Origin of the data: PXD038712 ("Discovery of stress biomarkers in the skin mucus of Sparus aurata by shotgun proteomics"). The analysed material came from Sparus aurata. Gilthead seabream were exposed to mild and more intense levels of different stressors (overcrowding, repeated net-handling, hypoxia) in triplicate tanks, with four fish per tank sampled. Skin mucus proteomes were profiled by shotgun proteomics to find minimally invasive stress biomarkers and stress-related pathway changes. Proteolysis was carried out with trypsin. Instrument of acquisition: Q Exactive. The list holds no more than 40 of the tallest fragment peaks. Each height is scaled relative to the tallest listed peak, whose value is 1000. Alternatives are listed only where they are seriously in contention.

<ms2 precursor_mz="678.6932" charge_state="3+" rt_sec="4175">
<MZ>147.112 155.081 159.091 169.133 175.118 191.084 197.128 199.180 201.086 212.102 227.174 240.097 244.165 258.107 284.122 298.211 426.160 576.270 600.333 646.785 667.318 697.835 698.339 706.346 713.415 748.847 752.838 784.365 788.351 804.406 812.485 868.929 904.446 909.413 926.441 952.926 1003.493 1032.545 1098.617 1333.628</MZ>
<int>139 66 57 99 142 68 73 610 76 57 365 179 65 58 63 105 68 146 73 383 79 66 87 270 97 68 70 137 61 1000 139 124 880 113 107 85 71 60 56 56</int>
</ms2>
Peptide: LIAEPVPGIRAEPDESNAR
Confidence: high
Modified residues: none
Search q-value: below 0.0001
Protein: Ubiquitin conjugating enzyme E2 N like (gene/pseudogene) (UBE2N, A0A671XPW5)
Location: 15-33
Protein's organism: Sparus aurata
Precursor neutral mass: 2033.058 Da
Explained peaks:
| m/z | ion |
|---|---|
| 155.081 | int. PG |
| 169.133 | int. PV-CO |
| 175.118 | y1 |
| 197.128 | int. PV |
| 199.180 | a2 |
| 201.086 | int. AE |
| 227.174 | b2 |
| 298.211 | b3 |
| 576.270 | y5 |
| 697.835 | y13-NH3²⁺ |
| 698.339 | y13-NH3²⁺ iso1 |
| 706.346 | y13²⁺ |
| 788.351 | y7 |
| 804.406 | y15²⁺ |
| 868.929 | y16²⁺ |
| 904.446 | y17²⁺ |